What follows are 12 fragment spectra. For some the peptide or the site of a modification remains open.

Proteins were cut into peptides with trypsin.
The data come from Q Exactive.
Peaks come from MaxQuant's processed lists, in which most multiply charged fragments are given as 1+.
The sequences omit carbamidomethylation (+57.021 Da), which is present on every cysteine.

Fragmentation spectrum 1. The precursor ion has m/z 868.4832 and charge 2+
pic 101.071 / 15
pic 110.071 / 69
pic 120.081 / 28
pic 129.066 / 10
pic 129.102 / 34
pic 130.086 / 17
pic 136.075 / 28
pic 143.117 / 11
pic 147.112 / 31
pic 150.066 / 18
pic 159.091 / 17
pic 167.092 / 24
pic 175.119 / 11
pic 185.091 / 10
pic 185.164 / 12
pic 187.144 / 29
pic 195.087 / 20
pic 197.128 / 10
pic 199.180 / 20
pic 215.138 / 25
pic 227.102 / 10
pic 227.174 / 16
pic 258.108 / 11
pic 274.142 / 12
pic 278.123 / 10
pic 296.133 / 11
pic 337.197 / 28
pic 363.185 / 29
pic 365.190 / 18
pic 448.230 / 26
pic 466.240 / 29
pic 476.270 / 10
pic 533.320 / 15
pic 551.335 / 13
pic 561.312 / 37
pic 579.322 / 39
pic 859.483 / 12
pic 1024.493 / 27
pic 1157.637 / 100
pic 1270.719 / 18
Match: GLGHTLPELTQLLSEK
Estimated confidence: good
Alternatives: none in contention
Mods: none
Intensity explained: 75%
Bonds covered: 6 of 15
Fragment annotation: 101.071 is immonium Q | 110.071 is immonium H | 129.102 is y1-H2O | 130.086 is y1-NH3 | 143.117 is a2 | 147.112 is y1 | 167.092 is int(GH-CO) | 187.144 is int(TL-CO) | 195.087 is int(GH) | 197.128 is int(TL-H2O) | 199.180 is int(LL-CO) | 215.138 is int(TL) | 227.102 is int(PE) | 227.174 is int(LL) | 278.123 is int(GHT-H2O) | 296.133 is int(GHT) | 337.197 is a4 | 363.185 is y3 | 365.190 is b4 | 448.230 is b5-H2O | 466.240 is b5 | 476.270 is y4 | 561.312 is b6-H2O | 579.322 is b6 | 1157.637 is y10 | 1270.719 is y11

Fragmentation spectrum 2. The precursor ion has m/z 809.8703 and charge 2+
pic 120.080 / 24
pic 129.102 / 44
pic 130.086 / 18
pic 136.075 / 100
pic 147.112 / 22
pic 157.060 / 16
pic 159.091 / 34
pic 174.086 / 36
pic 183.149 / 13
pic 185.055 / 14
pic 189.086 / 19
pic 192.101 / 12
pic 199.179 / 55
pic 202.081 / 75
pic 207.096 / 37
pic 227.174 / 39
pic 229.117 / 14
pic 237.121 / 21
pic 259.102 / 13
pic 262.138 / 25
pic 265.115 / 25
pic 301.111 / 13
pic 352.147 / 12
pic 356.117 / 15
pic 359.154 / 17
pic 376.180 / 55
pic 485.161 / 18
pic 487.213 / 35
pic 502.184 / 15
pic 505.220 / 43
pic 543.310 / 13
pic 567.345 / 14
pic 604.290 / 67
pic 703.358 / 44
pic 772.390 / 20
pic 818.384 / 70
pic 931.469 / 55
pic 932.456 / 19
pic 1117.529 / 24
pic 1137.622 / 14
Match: NSGNEWLDVVENDK
Estimated confidence: firm
Alternatives: none in contention
Mods: none
Intensity explained: 61%
Bonds covered: 11 of 13
Fragment annotation: 129.102 is y1-H2O | 130.086 is y1-NH3 | 147.112 is y1 | 159.091 is immonium W | 174.086 is a2 | 185.055 is b2-NH3 | 202.081 is b2 | 229.117 is int(LD) | 259.102 is b3 | 262.138 is y2 | 301.111 is int(GNE) | 356.117 is b4-NH3 | 359.154 is y3-NH3 | 376.180 is y3 | 485.161 is b5-NH3 | 487.213 is y4-H2O | 502.184 is b5 | 505.220 is y4 | 604.290 is y5 | 703.358 is y6 | 818.384 is y7 | 931.469 is y8

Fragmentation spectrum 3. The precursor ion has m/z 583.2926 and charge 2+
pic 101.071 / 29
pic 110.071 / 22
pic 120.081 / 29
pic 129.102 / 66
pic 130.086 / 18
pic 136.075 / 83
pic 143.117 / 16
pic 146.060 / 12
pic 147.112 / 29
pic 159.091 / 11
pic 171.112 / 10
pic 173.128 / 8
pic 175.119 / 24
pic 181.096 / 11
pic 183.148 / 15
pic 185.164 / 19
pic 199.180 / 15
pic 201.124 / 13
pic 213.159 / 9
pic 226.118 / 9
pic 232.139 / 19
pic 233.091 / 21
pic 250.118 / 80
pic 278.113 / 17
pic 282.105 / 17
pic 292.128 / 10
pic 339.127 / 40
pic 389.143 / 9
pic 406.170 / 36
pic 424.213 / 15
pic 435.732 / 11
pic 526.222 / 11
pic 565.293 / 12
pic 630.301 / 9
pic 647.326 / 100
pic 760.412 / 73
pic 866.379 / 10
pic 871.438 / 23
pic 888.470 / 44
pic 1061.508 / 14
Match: NYQIGNMLGR
Estimated confidence: firm
Alternatives: none in contention
Mods: none
Intensity explained: 57%
Bonds covered: 5 of 9
Fragment annotation: 101.071 is immonium Q | 136.075 is immonium Y | 143.117 is int(IG-CO) | 171.112 is int(IG) | 175.119 is y1 | 232.139 is y2 | 250.118 is a2 | 278.113 is b2 | 292.128 is int(YQ) | 389.143 is b3-NH3 | 406.170 is b3 | 630.301 is y6-NH3 | 647.326 is y6 | 760.412 is y7 | 871.438 is y8-NH3 | 888.470 is y8

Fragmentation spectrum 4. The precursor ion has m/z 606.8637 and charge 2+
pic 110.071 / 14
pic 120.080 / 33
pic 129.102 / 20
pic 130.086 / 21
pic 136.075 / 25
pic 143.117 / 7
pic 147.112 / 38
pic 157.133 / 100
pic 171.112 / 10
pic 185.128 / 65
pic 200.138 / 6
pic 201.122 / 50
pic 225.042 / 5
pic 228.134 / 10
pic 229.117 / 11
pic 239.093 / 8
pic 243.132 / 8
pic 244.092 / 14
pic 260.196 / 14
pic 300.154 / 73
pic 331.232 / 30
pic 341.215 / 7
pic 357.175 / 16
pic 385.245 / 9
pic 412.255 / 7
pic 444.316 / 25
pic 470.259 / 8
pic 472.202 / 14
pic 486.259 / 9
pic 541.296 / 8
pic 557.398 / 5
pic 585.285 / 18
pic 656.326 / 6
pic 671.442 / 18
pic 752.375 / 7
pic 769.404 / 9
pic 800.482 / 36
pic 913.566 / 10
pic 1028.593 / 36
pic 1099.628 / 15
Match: LADIENIIAIK
Estimated confidence: firm
Alternatives: none in contention
Mods: none
Intensity explained: 82%
Bonds covered: 10 of 10
Fragment annotation: 129.102 is y1-H2O | 130.086 is y1-NH3 | 147.112 is y1 | 157.133 is a2 | 185.128 is b2 | 200.138 is int(NI-CO) | 201.122 is int(DI-CO) | 228.134 is int(NI) | 229.117 is int(DI) | 243.132 is int(IE) | 244.092 is int(EN) | 260.196 is y2 | 300.154 is b3 | 331.232 is y3 | 341.215 is int(NII) | 357.175 is int(IEN) | 412.255 is int(NIIA) | 444.316 is y4 | 470.259 is int(IENI) | 472.202 is int(DIEN) | 557.398 is y5 | 656.326 is b6 | 671.442 is y6 | 752.375 is b7-NH3 | 769.404 is b7 | 800.482 is y7 | 913.566 is y8 | 1028.593 is y9 | 1099.628 is y10

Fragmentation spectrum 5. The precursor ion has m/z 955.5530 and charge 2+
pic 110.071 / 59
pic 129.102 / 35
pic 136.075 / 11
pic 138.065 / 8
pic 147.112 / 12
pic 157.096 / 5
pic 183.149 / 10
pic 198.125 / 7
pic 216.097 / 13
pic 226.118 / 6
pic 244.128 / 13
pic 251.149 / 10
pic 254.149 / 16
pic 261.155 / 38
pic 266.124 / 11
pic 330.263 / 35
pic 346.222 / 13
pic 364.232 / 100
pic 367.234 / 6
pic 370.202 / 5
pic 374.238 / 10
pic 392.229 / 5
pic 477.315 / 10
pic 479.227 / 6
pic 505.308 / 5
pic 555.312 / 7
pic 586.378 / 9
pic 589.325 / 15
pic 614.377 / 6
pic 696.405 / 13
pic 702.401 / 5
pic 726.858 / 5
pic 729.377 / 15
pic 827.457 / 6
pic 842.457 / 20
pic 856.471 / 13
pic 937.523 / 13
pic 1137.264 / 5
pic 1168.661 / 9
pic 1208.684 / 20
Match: LLHIHQNVPGVLSQINK
Estimated confidence: firm
Alternatives: none in contention
Mods: none
Intensity explained: 76%
Bonds covered: 12 of 16
Fragment annotation: 110.071 is immonium H | 129.102 is y1-H2O | 147.112 is y1 | 157.096 is int(GV) | 216.097 is int(SQ) | 244.128 is y2-NH3 | 251.149 is int(LH) | 254.149 is int(VPG) | 261.155 is y2 | 266.124 is int(HQ) | 346.222 is b3-H2O | 364.232 is b3 | 367.234 is int(PGVL) | 374.238 is y3 | 477.315 is b4 | 555.312 is b10++ | 586.378 is a5 | 589.325 is y5 | 614.377 is b5 | 842.457 is y15++ | 856.471 is b7 | 937.523 is b8-H2O | 1168.661 is y11 | 1208.684 is b11

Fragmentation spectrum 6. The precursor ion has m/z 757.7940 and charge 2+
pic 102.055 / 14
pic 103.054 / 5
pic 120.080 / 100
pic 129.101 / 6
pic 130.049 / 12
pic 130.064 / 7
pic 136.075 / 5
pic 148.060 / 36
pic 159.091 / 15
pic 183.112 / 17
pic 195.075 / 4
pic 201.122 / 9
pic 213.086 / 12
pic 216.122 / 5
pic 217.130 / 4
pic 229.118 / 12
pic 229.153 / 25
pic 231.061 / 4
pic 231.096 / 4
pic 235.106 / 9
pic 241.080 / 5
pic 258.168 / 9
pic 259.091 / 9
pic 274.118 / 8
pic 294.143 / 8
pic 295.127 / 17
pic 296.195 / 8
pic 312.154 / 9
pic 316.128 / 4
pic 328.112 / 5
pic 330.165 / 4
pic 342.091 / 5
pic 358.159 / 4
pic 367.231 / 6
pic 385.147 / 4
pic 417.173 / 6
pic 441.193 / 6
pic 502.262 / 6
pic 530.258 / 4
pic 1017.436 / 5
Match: ETVEESWEDDFE
Estimated confidence: good
Alternatives: none in contention
Mods: none
Intensity explained: 69%
Bonds covered: 4 of 11
Fragment annotation: 102.055 is a1 | 120.080 is immonium F | 130.049 is y1-H2O | 148.060 is y1 | 159.091 is immonium W | 183.112 is int(TV-H2O) | 201.122 is int(TV) | 213.086 is b2-H2O | 229.118 is int(VE) | 231.061 is int(DD) | 231.096 is b2 | 241.080 is int(EE-H2O) | 259.091 is int(EE) | 274.118 is int(SW) | 295.127 is y2 | 312.154 is b3-H2O | 316.128 is int(WE) | 330.165 is b3 | 358.159 is int(VEE) | 441.193 is b4-H2O

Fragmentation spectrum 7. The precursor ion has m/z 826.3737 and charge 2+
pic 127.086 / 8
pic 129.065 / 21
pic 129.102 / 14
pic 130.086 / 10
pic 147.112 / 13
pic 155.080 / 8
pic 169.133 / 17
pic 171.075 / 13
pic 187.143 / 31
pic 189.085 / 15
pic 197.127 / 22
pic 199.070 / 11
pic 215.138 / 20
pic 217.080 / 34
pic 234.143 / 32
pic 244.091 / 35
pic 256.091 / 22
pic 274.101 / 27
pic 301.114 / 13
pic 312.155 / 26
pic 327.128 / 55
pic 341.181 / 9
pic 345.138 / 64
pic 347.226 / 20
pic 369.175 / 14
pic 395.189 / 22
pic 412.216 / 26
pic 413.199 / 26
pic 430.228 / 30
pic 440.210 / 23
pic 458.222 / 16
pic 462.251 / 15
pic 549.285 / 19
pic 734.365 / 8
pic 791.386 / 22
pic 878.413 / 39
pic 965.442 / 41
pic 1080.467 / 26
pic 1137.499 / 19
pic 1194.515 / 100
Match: EQSLFNSDHSVNM[Oxidation]K
Estimated confidence: tentative
Alternatives: none in contention
Fragment annotation: 129.102 is y1-H2O | 130.086 is y1-NH3 | 147.112 is y1 | 327.128 is b3-H2O | 345.138 is b3 | 430.228 is a4 | 440.210 is b4-H2O | 458.222 is b4 | 1194.515 is y10

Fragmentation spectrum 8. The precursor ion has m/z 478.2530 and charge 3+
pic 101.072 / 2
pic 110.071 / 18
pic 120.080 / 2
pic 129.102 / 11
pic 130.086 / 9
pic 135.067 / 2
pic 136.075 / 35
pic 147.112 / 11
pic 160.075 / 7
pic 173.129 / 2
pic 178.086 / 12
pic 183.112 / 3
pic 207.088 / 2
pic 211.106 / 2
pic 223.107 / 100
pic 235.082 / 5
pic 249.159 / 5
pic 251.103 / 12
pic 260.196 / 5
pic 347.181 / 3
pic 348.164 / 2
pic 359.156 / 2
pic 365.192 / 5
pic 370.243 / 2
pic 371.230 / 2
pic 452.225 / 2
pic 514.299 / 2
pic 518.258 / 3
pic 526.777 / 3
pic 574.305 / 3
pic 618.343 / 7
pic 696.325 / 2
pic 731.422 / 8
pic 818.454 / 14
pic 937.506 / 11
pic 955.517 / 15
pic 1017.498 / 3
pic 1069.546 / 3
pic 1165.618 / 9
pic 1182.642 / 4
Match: SYLNHSLTEQLK
Estimated confidence: firm
Alternatives: none in contention
Mods: none
Intensity explained: 81%
Bonds covered: 7 of 11
Fragment annotation: 101.072 is immonium Q | 110.071 is immonium H | 129.102 is y1-H2O | 130.086 is y1-NH3 | 136.075 is immonium Y | 147.112 is y1 | 223.107 is a2 | 251.103 is b2 | 260.196 is y2 | 359.156 is int(TEQ) | 365.192 is int(LNH) | 370.243 is y3-H2O | 371.230 is y3-NH3 | 452.225 is int(LNHS) | 618.343 is y5 | 731.422 is y6 | 818.454 is y7 | 937.506 is y8-H2O | 955.517 is y8 | 1165.618 is y10-NH3 | 1182.642 is y10

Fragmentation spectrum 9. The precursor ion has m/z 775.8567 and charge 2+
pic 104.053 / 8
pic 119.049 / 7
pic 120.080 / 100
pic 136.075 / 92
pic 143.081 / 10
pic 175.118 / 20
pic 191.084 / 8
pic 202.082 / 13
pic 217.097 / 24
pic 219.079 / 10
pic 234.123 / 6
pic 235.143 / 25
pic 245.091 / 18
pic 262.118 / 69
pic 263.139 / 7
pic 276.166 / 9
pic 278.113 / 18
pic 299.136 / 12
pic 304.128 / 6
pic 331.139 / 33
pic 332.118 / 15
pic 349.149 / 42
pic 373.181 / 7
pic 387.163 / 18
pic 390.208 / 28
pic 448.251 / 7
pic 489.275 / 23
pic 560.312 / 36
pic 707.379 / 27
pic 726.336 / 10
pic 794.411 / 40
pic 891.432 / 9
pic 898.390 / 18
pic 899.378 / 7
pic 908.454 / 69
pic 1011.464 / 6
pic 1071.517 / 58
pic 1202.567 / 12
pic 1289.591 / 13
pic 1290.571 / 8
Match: FNSMYNSFAVNTR
Estimated confidence: firm
Alternatives: none in contention
Mods: none
Intensity explained: 83%
Bonds covered: 11 of 12
Fragment annotation: 104.053 is immonium M | 120.080 is immonium F | 136.075 is immonium Y | 175.118 is y1 | 191.084 is int(SM-CO) | 202.082 is int(NS) | 219.079 is int(SM) | 234.123 is a2 | 245.091 is b2-NH3 | 262.118 is b2 | 276.166 is y2 | 278.113 is int(YN) | 331.139 is b3-H2O | 332.118 is b3-NH3 | 349.149 is b3 | 373.181 is y3-NH3 | 390.208 is y3 | 489.275 is y4 | 560.312 is y5 | 707.379 is y6 | 794.411 is y7 | 891.432 is y8-NH3 | 908.454 is y8 | 1071.517 is y9 | 1202.567 is y10 | 1289.591 is y11

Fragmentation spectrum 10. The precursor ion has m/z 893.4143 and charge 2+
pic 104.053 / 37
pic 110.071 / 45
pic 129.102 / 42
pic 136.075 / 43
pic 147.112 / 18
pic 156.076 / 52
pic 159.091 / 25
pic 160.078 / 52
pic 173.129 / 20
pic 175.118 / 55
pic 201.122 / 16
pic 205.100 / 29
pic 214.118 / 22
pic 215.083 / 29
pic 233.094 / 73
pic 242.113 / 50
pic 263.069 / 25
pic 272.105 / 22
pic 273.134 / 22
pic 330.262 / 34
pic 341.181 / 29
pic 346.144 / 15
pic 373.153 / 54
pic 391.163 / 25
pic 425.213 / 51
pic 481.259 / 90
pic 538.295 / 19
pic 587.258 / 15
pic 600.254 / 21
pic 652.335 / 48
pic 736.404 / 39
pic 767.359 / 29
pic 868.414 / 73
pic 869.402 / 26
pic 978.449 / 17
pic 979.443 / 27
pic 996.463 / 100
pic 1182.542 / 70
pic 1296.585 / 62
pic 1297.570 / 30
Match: MTGTVNWQTDNLSYR
Estimated confidence: firm
Alternatives: none in contention
Mods: none
Intensity explained: 61%
Bonds covered: 11 of 14
Fragment annotation: 104.053 is immonium M | 136.075 is immonium Y | 159.091 is immonium W | 173.129 is int(TV-CO) | 175.118 is y1 | 201.122 is int(TV) | 205.100 is a2 | 214.118 is int(VN) | 215.083 is b2-H2O | 233.094 is b2 | 272.105 is b3-H2O | 373.153 is b4-H2O | 391.163 is b4 | 425.213 is y3 | 538.295 is y4 | 652.335 is y5 | 767.359 is y6 | 868.414 is y7 | 978.449 is y8-H2O | 979.443 is y8-NH3 | 996.463 is y8 | 1182.542 is y9 | 1296.585 is y10

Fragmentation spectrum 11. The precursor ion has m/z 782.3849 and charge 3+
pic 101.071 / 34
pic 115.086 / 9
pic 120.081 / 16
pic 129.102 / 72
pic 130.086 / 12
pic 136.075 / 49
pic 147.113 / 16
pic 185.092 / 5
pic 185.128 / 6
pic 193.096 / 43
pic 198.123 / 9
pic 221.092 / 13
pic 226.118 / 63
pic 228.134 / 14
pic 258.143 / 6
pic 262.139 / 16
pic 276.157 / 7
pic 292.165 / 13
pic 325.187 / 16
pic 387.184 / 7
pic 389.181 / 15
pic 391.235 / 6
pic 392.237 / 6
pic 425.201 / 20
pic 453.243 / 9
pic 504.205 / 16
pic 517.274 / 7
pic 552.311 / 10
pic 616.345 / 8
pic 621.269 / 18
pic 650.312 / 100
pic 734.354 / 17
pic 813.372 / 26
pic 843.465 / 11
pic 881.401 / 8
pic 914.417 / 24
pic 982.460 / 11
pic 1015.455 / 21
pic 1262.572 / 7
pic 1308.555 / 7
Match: KYPQVQVSTGNQTTYPQYDK
Estimated confidence: firm
Alternatives: none in contention
Mods: none
Intensity explained: 75%
Bonds covered: 11 of 19
Fragment annotation: 101.071 is immonium Q | 129.102 is y1-H2O | 130.086 is y1-NH3 | 136.075 is immonium Y | 147.113 is y1 | 198.123 is int(PQ-CO) | 226.118 is int(PQ) | 228.134 is int(QV) | 262.139 is y2 | 292.165 is b2 | 325.187 is int(PQV) | 389.181 is int(YPQ) | 425.201 is y3 | 453.243 is int(PQVQ) | 504.205 is int(PQYD) | 517.274 is b4 | 552.311 is int(PQVQV) | 616.345 is b5 | 650.312 is y5 | 813.372 is y6 | 843.465 is b7 | 914.417 is y7 | 1015.455 is y8

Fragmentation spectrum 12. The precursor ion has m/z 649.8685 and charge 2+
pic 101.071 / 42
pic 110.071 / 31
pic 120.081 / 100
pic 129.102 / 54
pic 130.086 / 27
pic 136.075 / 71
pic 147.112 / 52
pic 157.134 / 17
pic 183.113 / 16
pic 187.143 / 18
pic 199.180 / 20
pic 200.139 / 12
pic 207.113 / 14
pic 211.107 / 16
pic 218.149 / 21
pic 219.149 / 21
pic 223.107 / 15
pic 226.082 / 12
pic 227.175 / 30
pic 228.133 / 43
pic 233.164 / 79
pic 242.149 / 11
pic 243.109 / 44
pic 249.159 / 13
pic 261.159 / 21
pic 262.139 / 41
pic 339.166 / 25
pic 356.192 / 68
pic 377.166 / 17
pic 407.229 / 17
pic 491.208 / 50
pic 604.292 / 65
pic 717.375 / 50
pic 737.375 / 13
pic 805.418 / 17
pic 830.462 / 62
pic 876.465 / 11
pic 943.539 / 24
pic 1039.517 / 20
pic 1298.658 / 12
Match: INQLLIINDDK
Estimated confidence: firm
Alternatives: none in contention
Mods: none
Intensity explained: 58%
Bonds covered: 9 of 10
Fragment annotation: 101.071 is immonium Q | 129.102 is y1-H2O | 130.086 is y1-NH3 | 147.112 is y1 | 199.180 is int(LL-CO) | 200.139 is a2 | 211.107 is b2-NH3 | 227.175 is int(LL) | 228.133 is b2 | 242.149 is int(QL) | 243.109 is int(NQ) | 262.139 is y2 | 339.166 is b3-NH3 | 356.192 is b3 | 377.166 is y3 | 491.208 is y4 | 604.292 is y5 | 717.375 is y6 | 830.462 is y7 | 943.539 is y8